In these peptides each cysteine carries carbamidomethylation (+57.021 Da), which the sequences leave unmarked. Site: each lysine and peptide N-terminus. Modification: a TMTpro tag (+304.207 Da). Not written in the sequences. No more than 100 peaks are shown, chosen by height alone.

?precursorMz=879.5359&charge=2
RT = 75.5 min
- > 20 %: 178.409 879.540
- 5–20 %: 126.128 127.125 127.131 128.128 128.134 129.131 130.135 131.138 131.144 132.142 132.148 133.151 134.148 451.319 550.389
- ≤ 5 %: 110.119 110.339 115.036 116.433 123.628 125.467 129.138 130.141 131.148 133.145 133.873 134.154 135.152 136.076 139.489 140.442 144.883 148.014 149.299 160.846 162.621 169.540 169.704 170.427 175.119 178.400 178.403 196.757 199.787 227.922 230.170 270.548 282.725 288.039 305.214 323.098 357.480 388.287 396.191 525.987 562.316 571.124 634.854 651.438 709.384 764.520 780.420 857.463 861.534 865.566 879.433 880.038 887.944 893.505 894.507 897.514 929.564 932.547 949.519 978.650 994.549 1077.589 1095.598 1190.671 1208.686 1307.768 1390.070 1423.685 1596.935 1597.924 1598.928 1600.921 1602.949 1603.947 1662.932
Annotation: 451.319 is y1; 550.389 is y2; 764.520 is y4; 865.566 is y5; 978.650 is y6; 562.316 is b3; 709.384 is b4; 780.420 is b5; 893.505 is b6; 994.549 is b7; 1095.598 is b8; 1208.686 is b9; 1077.589 is b8-H2O; 1190.671 is b9-H2O; 879.540 is p++; 305.214 is tag ion; 126.128 is reporter ion; 127.125 is reporter ion; 127.131 is reporter ion; 128.128 is reporter ion; 128.134 is reporter ion; 129.131 is reporter ion; 129.138 is reporter ion; 130.135 is reporter ion; 130.141 is reporter ion; 131.138 is reporter ion; 131.144 is reporter ion; 131.148 is reporter ion; 132.142 is reporter ion; 132.148 is reporter ion; 133.145 is reporter ion; 133.151 is reporter ion; 134.148 is reporter ion; 134.154 is reporter ion; 135.152 is reporter ion; 880.038 is p++ M+1; 894.507 is b6 M+1
Top hit: GAEFALTTIVK
Confidence in the match: near certain, 99%
PTMs: only the fixed ones
Molecular formula: C69[13C]14H138N14[15N]4O22
Error: -0.7 ppm
Backbone bonds with an ion: 8 of 10
Protein match: TATA-binding protein-associated factor 172 (BTAF1, O14981)
Location: 1026-1036
Species: Homo sapiens
Measured neutral mass: 1757.057 Da
Order not shown by the fragments: G1-E3

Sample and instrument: Biological source: Homo sapiens. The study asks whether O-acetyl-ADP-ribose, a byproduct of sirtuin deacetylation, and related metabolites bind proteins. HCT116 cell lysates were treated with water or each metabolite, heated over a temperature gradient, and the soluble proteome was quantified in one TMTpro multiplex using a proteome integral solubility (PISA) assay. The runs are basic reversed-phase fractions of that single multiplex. The sample: strain: HCT116; material: cell lysate; extract: soluble fraction after 48-58 °C heat gradient; multiplexed treatments: water control, O-acetyl-ADP-ribose, ADP-ribose, nicotinamide, NAD, AMP (1 mM each). enzyme=trypsin. Measured on Orbitrap Fusion Lumos (HCD).